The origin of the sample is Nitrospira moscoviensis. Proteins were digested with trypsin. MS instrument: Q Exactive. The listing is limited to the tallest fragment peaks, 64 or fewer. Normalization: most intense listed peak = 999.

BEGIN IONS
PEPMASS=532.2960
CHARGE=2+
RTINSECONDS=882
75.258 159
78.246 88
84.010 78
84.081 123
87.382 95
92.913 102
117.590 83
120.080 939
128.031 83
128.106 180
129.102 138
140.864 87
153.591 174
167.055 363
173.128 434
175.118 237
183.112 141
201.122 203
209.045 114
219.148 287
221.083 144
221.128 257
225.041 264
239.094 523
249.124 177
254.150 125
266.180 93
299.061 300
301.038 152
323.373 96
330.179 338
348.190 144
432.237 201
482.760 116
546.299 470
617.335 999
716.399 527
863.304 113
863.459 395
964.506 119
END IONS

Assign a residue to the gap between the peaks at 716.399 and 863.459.
A difference of 147.060 is observed; it matches phenylalanine (F), residue mass 147.068.

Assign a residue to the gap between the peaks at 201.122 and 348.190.
Between the peaks lies a gap of 147.068, matching phenylalanine (F), for which the residue mass is 147.068.

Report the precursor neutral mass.
Take the m/z, subtract 1.00728, multiply what remains by 2, and you get 1062.577 Da.

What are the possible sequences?
VTFVAGKGER
Confidence: high

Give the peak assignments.
84.081 → imm. K-NH3
120.080 → imm. F
173.128 → a2
175.118 → y1
183.112 → b2-H2O
201.122 → b2
221.128 → internal TF-CO
249.124 → internal TF
330.179 → b3-H2O
348.190 → b3
432.237 → y8++
482.760 → y9++
546.299 → y5
617.335 → y6
716.399 → y7
863.459 → y8
964.506 → y9

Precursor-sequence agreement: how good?
The calculated m/z equals 532.2984; accordingly, the error equals -4.5 ppm.